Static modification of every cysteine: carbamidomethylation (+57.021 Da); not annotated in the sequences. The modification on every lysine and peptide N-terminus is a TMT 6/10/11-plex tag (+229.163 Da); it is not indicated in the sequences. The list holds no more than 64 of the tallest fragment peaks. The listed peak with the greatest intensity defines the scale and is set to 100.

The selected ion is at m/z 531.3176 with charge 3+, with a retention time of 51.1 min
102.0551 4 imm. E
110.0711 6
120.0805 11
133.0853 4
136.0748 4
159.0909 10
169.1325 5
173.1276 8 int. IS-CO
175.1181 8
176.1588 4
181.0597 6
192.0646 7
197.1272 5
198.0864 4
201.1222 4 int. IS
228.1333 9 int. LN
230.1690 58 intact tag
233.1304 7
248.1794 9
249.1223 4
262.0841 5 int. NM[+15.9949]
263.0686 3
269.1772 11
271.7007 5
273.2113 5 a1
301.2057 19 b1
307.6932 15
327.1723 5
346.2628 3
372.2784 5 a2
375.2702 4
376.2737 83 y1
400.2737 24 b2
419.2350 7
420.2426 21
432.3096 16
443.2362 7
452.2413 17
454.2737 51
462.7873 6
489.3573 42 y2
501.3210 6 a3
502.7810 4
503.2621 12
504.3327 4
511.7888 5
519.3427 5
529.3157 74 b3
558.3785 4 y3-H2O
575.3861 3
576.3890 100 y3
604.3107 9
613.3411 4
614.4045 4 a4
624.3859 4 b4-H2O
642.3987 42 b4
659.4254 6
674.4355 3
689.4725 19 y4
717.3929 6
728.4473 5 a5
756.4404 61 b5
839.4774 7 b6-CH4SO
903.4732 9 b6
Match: AVELNM[+15.9949]ISLK (almost certain)
Modified residues: oxidation on M6; Molecular formula: C65[13C]8H128N14[15N]2O20S; Calculated mass: 1590.9421 Da; Precursor error: -7.0 ppm; Cleavages seen: 9 of 9; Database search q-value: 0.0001; Protein match: Phosphoserine aminotransferase (Psat1, Q99K85); Protein's organism: Mus musculus

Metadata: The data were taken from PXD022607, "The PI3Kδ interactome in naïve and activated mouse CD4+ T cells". The sample was taken from Mus musculus. Peptides were produced with trypsin as the protease. Instrument: Q Exactive Plus, HCD.